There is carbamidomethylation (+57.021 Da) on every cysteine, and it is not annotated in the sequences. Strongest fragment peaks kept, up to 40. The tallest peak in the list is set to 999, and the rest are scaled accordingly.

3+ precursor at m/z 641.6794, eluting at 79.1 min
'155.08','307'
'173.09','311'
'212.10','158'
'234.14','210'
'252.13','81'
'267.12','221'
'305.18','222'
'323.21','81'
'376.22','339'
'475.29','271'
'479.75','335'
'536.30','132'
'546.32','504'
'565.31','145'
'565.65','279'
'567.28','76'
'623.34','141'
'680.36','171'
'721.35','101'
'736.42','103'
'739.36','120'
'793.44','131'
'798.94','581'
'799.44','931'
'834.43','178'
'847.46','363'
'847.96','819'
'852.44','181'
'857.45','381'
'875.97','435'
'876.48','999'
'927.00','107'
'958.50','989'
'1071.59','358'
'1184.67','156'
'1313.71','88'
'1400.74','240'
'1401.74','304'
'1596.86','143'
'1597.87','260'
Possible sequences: none found
Measured neutral mass: 1922.016 Da

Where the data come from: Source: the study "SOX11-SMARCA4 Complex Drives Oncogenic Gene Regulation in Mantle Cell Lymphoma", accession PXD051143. This one is from Homo sapiens. Conditions of this sample: strain: JVM2; material: nuclear protein extract; genotype: BioID2-SOX11 fusion; treatment: doxycycline 0.1 ug/mL and biotin 50 uM; time: 24 h; extract: streptavidin pull-down of biotinylated proteins. The digest was prepared with trypsin. Spectra were recorded on Orbitrap Fusion Lumos using HCD fragmentation.